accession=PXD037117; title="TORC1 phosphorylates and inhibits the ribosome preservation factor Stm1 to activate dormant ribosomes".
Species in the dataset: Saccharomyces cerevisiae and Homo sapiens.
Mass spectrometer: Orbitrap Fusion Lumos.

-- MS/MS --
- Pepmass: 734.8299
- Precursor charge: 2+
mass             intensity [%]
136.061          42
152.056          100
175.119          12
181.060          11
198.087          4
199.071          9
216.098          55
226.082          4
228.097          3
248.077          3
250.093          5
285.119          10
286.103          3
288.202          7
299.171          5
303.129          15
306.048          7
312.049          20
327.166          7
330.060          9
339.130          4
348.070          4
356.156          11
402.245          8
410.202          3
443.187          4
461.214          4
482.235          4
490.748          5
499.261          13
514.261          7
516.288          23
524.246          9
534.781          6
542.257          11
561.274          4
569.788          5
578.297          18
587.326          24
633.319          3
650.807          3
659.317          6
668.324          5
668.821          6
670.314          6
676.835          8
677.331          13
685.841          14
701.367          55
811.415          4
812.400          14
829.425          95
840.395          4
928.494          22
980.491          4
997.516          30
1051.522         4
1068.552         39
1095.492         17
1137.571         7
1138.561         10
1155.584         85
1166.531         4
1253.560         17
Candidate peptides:
1. SQSAS(ph)VQNANNLR (confident)
Modified residues: phosphorylation on S5 | Chemical formula: C54H94N21O25P | Mass error: -1.0 ppm | Share of listed intensity explained: 65% | Observed mass: 1467.645 Da
Fragment ions:
mz,ion
175.12,y1
288.20,y2
402.25,y3
516.29,y4
587.33,y5
701.37,y6
829.43,y7
928.49,y8
1095.49,y9
1166.53,y10
1253.56,y11
216.10,b2
303.13,b3
499.26,y4-NH3
812.40,y7-NH3
997.52,y9-H3PO4
1068.55,y10-H3PO4
534.78,y10-H3PO4 2+
1155.58,y11-H3PO4
578.30,y11-H3PO4 2+
198.09,b2-H2O
199.07,b2-NH3
285.12,b3-H2O
286.10,b3-NH3
356.16,b4-H2O
443.19,b5-H3PO4
542.26,b6-H3PO4
670.31,b7-H3PO4
685.84,prec-H3PO4 2+